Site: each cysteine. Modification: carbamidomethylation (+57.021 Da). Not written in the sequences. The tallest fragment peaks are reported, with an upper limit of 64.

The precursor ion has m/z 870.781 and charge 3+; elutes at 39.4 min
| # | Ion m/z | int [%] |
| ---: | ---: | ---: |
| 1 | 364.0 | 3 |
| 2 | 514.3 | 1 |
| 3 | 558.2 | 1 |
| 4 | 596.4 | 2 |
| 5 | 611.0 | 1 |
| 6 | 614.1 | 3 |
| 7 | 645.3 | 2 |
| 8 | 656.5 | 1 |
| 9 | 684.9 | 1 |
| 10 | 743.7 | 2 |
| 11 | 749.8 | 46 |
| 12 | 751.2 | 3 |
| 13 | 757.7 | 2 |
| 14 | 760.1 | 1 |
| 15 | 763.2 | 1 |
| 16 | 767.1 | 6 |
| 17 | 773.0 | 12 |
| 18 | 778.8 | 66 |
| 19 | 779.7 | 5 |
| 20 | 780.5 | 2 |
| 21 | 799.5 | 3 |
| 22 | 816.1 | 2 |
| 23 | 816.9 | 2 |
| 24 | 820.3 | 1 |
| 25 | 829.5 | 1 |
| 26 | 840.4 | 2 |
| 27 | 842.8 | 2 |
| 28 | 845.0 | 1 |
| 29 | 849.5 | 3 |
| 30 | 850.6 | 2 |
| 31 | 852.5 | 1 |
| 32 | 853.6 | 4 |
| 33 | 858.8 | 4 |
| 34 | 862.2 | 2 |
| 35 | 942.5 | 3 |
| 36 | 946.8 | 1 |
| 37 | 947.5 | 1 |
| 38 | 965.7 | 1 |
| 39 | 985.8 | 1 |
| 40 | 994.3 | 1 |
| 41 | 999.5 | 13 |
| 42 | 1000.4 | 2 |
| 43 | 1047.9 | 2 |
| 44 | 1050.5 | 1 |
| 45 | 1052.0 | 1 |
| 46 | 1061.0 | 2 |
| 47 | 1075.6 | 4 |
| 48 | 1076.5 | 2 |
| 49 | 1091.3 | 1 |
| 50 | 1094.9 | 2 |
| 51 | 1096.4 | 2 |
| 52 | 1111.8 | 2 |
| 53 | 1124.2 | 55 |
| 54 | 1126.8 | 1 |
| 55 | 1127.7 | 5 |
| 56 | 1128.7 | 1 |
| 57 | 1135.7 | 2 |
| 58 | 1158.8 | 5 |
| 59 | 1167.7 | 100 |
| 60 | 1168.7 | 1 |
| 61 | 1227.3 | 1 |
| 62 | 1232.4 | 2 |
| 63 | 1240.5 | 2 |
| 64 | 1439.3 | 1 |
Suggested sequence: YISPGSLM(ox)IVGNRNDIQEFALEK
Chance of being right: 0.90
Formula: C115H184N30O37S
Monoisotopic mass: 2609.3159 Da
Share of listed intensity explained: 69%
Cleavages seen: 3 of 22
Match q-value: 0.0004
Organism: Trichococcus patagoniensis
Precursor neutral mass: 2609.321 Da
Order not fixed by the main ion series: Y1-I2, P4-I9, V10-K23
Marked peaks: 364.0 is b3, 749.8 is y20+++, 773.0 is y21-H2O+++, 778.8 is y21+++, 816.9 is y14++, 1124.2 is y20++, 1167.7 is y21++

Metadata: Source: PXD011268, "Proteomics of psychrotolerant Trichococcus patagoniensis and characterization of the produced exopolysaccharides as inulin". The sample under study is from Trichococcus patagoniensis. Recorded for this sample: strain: DSM 18806T; material: cells; treatment: growth at 30 °C; extract: French press lysate, in-gel tryptic digest; fraction: gel slice b. Protease: trypsin. Measured on LTQ Orbitrap (CID). The fragment scans are low resolution (about ±0.5 m/z).